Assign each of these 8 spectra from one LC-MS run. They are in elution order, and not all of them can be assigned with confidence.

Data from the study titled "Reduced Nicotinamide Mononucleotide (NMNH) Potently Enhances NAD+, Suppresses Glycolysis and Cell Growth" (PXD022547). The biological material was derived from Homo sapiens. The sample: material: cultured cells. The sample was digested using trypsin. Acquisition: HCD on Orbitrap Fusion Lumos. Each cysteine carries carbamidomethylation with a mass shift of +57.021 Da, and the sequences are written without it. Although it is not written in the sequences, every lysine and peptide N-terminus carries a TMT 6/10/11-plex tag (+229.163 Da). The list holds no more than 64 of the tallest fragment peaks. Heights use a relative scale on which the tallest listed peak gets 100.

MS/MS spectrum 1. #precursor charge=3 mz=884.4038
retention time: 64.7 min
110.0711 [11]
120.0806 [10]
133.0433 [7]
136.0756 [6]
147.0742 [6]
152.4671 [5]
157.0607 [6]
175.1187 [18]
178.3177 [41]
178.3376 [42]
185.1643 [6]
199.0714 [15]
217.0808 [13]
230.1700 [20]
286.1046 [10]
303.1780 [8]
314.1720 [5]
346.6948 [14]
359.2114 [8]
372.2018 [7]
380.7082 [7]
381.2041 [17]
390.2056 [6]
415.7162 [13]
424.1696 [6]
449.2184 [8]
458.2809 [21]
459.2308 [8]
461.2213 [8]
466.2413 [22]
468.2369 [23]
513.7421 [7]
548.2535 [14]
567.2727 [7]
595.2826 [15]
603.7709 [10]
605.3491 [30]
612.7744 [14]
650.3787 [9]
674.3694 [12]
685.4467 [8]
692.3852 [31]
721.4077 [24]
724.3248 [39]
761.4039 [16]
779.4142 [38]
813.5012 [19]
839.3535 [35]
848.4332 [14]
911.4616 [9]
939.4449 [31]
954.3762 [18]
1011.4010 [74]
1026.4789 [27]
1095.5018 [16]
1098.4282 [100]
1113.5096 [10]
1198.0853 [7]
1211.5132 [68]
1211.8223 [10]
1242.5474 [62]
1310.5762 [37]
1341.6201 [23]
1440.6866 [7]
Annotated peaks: 175.1187 [y1 +R], 303.1780 [y2 +Q], 466.2413 [y3 +Y], 595.2826 [y4 +E], 724.3248 [y5 +E], 839.3535 [y6 +D], 954.3762 [y7 +D], 1011.4010 [y8 +G], 1098.4282 [y9 +S], 1211.5132 [y10 +L], 1310.5762 [y11 +V], 359.2114 [b1 +E], 458.2809 [b2 +V], 605.3491 [b3 +F], 692.3852 [b4 +S], 779.4142 [b5 +S], 939.4449 [b6 +C], 1026.4789 [b7 +S], 1113.5096 [b8 +S], 1242.5474 [b9 +E], 1341.6201 [b10 +V], 1440.6866 [b11 +V], 449.2184 [y3-NH3], 674.3694 [b4-H2O], 761.4039 [b5-H2O], 1095.5018 [b8-H2O], 199.0714 [internal-SE-H2O], 217.0808 [internal-SE], 120.0806 [Imm-F], 133.0433 [Imm-C(cam)], 136.0756 [Imm-Y], 230.1700 [tag ion]
Ranked matches:
- EVFSSCSSEVVLSGDDEEYQR [99%]
Mods: only the fixed ones
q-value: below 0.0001

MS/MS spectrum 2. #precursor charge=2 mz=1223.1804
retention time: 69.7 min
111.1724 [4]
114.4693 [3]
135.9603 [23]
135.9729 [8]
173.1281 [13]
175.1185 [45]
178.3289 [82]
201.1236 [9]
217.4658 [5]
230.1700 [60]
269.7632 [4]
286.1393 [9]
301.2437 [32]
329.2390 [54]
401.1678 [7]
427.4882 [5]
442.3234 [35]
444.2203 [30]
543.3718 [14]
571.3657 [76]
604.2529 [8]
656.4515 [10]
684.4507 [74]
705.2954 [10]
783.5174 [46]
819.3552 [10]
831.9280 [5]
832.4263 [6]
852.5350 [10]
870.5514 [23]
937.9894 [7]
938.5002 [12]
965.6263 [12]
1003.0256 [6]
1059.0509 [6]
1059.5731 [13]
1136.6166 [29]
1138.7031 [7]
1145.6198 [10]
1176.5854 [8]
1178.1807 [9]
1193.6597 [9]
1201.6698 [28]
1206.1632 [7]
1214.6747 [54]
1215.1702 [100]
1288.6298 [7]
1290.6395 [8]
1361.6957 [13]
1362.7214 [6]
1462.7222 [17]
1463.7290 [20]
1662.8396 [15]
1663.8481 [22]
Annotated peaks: 175.1185 [y1 +R], 444.2203 [y4 +PGD], 604.2529 [y5 +C], 705.2954 [y6 +T], 819.3552 [y7 +N], 1176.5854 [y8 +K], 1290.6395 [y9 +N], 1361.6957 [y10 +A], 1462.7222 [y11 +T], 1662.8396 [y13 +SI], 831.9280 [y13++], 937.9894 [y15++ +LV], 1059.0509 [y17++ +LE], 329.2390 [b1 +V], 442.3234 [b2 +L], 571.3657 [b3 +E], 684.4507 [b4 +L], 783.5174 [b5 +V], 870.5514 [b6 +S], 852.5350 [b6-H2O], 965.6263 [b7-H2O], 301.2437 [a1], 543.3718 [a3], 656.4515 [a4], 1214.6747 [precursor-NH3++], 173.1281 [internal-SI-CO], 201.1236 [internal-SI], 230.1700 [tag ion], 832.4263 [y13++ isotope], 1215.1702 [precursor-NH3++ isotope], 1463.7290 [y11 isotope], 1663.8481 [y13 isotope]
Ranked matches:
- VLELVSITANKNTCPGDR [99%]
Mods: only the fixed ones
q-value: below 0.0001

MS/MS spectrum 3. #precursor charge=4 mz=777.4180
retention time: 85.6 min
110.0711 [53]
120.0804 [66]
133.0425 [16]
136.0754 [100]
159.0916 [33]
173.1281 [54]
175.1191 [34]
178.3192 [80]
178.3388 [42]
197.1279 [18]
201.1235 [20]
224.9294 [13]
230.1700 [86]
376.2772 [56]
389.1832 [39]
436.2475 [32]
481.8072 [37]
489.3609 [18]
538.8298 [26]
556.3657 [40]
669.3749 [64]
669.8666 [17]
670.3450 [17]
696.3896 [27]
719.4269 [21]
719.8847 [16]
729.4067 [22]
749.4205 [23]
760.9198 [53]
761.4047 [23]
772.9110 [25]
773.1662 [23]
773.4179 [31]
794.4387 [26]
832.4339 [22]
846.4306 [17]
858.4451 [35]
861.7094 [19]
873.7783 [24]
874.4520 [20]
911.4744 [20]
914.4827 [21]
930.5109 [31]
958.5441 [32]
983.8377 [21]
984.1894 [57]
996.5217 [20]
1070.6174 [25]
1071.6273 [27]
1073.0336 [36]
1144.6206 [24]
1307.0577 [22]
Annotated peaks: 175.1191 [y1 +R], 749.4205 [y7], 858.4451 [y14++], 1073.0336 [y17++ +NWE], 481.8072 [b4++], 538.8298 [b5++ +N], 696.3896 [b7++ +WE], 760.9198 [b8++ +E], 873.7783 [b17+++], 911.4744 [b18+++ +L], 772.9110 [precursor-H2O++++], 773.1662 [precursor-NH3++++], 773.4179 [internal-KDNW], 120.0804 [Imm-F], 136.0754 [Imm-Y], 159.0916 [Imm-W], 230.1700 [tag ion]
Ranked matches:
- FIKDNWEELYNRYQGGFLISR [90%]
Mods: only the fixed ones
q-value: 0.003

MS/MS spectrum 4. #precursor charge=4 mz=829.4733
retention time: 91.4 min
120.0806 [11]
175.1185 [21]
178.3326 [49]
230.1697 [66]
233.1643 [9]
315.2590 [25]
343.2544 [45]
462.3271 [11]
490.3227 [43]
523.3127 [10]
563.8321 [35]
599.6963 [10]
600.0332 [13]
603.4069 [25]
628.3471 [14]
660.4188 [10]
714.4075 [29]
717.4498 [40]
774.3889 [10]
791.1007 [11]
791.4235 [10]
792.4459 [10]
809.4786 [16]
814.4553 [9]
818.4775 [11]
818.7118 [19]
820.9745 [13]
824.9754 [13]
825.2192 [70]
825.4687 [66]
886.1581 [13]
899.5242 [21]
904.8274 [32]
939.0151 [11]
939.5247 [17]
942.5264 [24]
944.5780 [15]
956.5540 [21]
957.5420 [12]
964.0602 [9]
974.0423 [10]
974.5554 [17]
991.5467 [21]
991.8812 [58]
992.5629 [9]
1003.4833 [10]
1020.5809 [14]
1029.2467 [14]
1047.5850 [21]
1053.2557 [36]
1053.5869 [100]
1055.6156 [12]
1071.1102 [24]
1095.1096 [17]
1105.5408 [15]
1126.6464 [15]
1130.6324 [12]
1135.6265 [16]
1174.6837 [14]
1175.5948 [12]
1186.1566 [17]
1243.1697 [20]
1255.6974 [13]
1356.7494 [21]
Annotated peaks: 175.1185 [y1 +R], 809.4786 [y5], 956.5540 [y6 +F], 1055.6156 [y7 +V], 1126.6464 [y8 +A], 563.8321 [y8++], 1255.6974 [y9 +E], 628.3471 [y9++], 599.6963 [y12+++ +KAL], 1020.5809 [y14++ +NE], 1071.1102 [y15++ +T], 714.4075 [y15+++], 1135.6265 [y16++ +E], 1186.1566 [y17++ +T], 791.1007 [y17+++], 1243.1697 [y18++ +N], 1356.7494 [y21++ +GGL], 904.8274 [y21+++], 942.5264 [y22+++ +I], 991.5467 [y23+++ +F], 343.2544 [b1 +L], 490.3227 [b2 +F], 603.4069 [b3 +I], 660.4188 [b4 +G], 717.4498 [b5 +G], 944.5780 [b7 +LN], 1174.6837 [b9 +TE], 974.0423 [b14++], 1095.1096 [b16++ +LE], 1130.6324 [b17++ +A], 1047.5850 [b23+++], 792.4459 [y5-NH3], 939.5247 [y6-NH3], 315.2590 [a1], 462.3271 [a2], 824.9754 [precursor-H2O++++], 825.2192 [precursor-NH3++++], 120.0806 [Imm-F], 230.1697 [tag ion], 600.0332 [y12+++ isotope], 825.4687 [precursor-NH3++++ isotope], 991.8812 [y23+++ isotope]
Ranked matches:
- LFIGGLNTETNEKALEAVFGKYGR [99%]
Mods: only the fixed ones
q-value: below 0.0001

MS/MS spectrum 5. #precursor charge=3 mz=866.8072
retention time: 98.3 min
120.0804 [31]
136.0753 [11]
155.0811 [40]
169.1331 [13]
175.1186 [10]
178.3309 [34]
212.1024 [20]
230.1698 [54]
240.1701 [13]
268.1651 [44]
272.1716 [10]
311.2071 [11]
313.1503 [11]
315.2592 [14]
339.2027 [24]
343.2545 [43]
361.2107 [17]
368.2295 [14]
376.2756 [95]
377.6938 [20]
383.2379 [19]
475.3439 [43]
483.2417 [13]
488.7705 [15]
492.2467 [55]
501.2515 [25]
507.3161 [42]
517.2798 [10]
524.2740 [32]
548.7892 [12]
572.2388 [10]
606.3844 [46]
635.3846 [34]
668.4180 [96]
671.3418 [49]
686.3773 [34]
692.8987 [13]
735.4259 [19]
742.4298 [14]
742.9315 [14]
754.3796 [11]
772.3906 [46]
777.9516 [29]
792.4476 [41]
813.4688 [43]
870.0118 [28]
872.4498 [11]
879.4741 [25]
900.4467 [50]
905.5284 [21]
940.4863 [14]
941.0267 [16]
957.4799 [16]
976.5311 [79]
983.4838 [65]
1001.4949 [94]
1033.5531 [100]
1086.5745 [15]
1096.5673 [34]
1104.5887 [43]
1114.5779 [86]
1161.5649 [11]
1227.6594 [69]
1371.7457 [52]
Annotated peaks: 376.2756 [y1 +K], 475.3439 [y2 +V], 606.3844 [y3 +M], 735.4259 [y4 +E], 792.4476 [y5 +G], 879.4741 [y6 +S], 976.5311 [y7 +P], 488.7705 [y7++], 1033.5531 [y8 +G], 517.2798 [y8++], 1104.5887 [y9 +A], 1371.7457 [y12 +PGL], 686.3773 [y12++], 361.2107 [b1 +M], 524.2740 [b2 +Y], 671.3418 [b3 +F], 772.3906 [b4 +T], 900.4467 [b5 +Q], 1001.4949 [b6 +T], 1114.5779 [b7 +L], 1227.6594 [b8 +L], 1086.5745 [y9-H2O], 754.3796 [b4-H2O], 983.4838 [b6-H2O], 1096.5673 [b7-H2O], 872.4498 [a5], 155.0811 [internal-PG], 268.1651 [internal-LPG], 313.1503 [internal-AGPS], 339.2027 [internal-PGLA], 120.0804 [Imm-F], 136.0753 [Imm-Y], 230.1698 [tag ion]
Ranked matches:
- MYFTQTLLPGLAGPSGEMVK [99%]
Mods: only the fixed ones
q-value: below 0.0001

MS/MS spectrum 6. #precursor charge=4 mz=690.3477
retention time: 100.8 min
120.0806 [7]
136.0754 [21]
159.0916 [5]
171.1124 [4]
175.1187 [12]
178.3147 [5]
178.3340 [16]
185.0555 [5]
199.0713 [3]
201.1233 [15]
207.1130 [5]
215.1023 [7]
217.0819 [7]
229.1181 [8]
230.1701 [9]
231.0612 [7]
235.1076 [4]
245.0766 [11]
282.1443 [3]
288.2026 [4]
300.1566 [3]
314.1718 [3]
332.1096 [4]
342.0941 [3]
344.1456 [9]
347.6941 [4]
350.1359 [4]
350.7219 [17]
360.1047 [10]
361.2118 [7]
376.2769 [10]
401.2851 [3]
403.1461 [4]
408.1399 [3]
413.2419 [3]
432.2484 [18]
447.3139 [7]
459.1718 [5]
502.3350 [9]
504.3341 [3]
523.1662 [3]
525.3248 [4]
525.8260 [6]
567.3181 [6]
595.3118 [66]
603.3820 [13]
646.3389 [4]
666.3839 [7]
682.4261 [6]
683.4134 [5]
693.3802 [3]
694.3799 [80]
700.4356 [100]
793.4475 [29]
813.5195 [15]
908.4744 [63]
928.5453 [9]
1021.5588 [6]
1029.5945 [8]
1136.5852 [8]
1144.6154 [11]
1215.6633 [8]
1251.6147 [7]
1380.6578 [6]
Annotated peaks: 175.1187 [y1 +R], 288.2026 [y2 +I], 401.2851 [y3 +L], 502.3350 [y4 +T], 603.3820 [y5 +T], 700.4356 [y6 +P], 350.7219 [y6++], 813.5195 [y7 +I], 928.5453 [y8 +D], 1029.5945 [y9 +T], 1144.6154 [y10 +D], 1215.6633 [y11 +A], 361.2118 [b1 +M], 432.2484 [b2 +A], 595.3118 [b3 +Y], 694.3799 [b4 +V], 793.4475 [b5 +V], 908.4744 [b6 +D], 1021.5588 [b7 +L], 1136.5852 [b8 +D], 1251.6147 [b9 +D], 1380.6578 [b10 +E], 682.4261 [y6-H2O], 683.4134 [y6-NH3], 567.3181 [a3], 666.3839 [a4], 199.0713 [internal-DT-H2O], 201.1233 [internal-DL-CO], 207.1130 [internal-AY-CO], 215.1023 [internal-VD], 217.0819 [internal-DT], 229.1181 [internal-DL], 231.0612 [internal-DD], 235.1076 [internal-AY], 245.0766 [internal-DE], 282.1443 [internal-PTT-H2O], 300.1566 [internal-PTT], 314.1718 [internal-VVD], 332.1096 [internal-DTD], 342.0941 [internal-DDE-H2O], 344.1456 [internal-DLD], 350.1359 [internal-YAD], 360.1047 [internal-DDE], 403.1461 [internal-ADTD], 408.1399 [internal-DEY], 413.2419 [internal-IPTT], 459.1718 [internal-DLDD], 523.1662 [internal-DDEY], 136.0754 [Imm-Y], 230.1701 [tag ion]
Ranked matches:
- MAYVVDLDDEYADTDIPTTLIR [99%]
Mods: only the fixed ones
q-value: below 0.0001

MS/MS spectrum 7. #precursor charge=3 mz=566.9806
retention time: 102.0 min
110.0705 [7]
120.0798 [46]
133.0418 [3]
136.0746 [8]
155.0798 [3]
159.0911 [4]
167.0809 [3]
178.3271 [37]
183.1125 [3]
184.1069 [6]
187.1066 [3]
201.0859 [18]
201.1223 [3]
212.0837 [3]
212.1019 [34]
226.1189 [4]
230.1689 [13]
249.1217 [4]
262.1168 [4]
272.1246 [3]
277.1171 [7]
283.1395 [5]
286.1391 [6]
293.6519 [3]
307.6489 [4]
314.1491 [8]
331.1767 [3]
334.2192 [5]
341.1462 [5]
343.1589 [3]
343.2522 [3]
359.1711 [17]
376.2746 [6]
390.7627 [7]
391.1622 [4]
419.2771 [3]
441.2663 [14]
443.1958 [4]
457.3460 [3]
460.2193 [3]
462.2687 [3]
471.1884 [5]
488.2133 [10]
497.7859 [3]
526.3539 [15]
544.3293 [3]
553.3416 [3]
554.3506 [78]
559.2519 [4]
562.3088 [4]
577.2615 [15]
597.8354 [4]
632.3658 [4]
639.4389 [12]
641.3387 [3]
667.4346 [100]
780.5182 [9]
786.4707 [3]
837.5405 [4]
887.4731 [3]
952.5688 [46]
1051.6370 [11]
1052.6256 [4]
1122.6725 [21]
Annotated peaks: 460.2193 [y7++], 554.3506 [b3 +NLP], 667.4346 [b4 +L], 780.5182 [b5 +I], 526.3539 [a3], 639.4389 [a4], 133.0418 [Imm-C(cam)], 230.1689 [tag ion]
Ranked matches:
- NLPLIRCQENGR [65%]

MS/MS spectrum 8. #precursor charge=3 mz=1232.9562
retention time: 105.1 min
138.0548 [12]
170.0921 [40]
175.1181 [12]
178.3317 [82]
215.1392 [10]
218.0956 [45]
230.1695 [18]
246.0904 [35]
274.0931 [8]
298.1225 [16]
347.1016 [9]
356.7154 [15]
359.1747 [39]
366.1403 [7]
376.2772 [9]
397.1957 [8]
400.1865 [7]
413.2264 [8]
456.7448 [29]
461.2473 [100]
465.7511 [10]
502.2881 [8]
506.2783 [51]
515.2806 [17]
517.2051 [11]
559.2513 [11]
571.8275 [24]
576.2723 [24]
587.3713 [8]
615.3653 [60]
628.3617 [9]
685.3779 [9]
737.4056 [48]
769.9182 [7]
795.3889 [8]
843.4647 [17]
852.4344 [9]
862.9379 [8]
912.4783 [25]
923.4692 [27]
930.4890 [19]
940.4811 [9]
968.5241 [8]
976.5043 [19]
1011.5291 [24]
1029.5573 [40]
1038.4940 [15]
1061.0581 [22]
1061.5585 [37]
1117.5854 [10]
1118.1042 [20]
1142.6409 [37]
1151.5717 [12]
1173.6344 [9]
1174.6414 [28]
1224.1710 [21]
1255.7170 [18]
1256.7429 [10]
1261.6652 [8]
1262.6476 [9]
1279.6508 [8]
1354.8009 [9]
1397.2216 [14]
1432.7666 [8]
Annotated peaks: 175.1181 [y1 +R], 413.2264 [y3 +HT], 737.4056 [y7], 852.4344 [y8 +D], 923.4692 [y9 +A], 1038.4940 [y10 +D], 1151.5717 [y11 +L], 1279.6508 [y12 +Q], 502.2881 [b3 +ASN], 615.3653 [b4 +L], 843.4647 [b6 +PM], 930.4890 [b7 +S], 1029.5573 [b8 +V], 1142.6409 [b9 +I], 1255.7170 [b10 +I], 1354.8009 [b11 +V], 912.4783 [b7-H2O], 587.3713 [a4], 230.1695 [tag ion]
Ranked matches:
- ASNLPMSVIIVGVGGADFEAMEQLDADGGPLHTR [90%]
Mods: only the fixed ones
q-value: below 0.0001